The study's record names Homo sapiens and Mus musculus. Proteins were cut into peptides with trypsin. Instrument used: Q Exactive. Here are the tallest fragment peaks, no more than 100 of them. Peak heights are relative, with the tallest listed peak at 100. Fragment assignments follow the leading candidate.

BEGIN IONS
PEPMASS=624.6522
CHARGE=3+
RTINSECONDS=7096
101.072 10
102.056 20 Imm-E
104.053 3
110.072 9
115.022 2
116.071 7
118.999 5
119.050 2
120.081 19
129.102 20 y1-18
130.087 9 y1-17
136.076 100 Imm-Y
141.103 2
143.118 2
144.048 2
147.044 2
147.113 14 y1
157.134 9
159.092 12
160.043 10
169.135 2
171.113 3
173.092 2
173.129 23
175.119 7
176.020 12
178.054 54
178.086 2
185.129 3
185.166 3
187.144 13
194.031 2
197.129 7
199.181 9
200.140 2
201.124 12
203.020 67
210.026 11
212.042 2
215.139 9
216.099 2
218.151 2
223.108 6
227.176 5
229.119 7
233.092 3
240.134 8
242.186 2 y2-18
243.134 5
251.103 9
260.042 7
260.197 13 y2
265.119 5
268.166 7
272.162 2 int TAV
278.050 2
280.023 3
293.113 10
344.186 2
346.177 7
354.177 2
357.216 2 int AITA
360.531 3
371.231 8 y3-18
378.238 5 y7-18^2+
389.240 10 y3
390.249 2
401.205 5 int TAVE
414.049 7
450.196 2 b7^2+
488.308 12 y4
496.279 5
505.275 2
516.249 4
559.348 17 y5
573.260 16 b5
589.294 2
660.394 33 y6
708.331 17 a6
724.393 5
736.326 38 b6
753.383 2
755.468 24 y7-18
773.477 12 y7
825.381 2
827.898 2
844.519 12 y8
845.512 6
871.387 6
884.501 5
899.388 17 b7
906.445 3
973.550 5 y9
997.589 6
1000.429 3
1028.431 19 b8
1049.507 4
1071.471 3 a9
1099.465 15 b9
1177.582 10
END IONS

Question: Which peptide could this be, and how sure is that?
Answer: RTEEGYYEAITAVELK 0.99

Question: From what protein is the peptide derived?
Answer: Titin (TTN, Q8WZ42, Homo sapiens), residues 2004 to 2019 (not unique: other genes encoding it, 1).

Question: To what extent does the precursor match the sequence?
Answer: Error +1.9 ppm vs. calculated m/z 624.6510.

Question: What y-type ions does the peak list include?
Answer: y1, y2, y3, y4, y5, y6, y7, y8 and y9.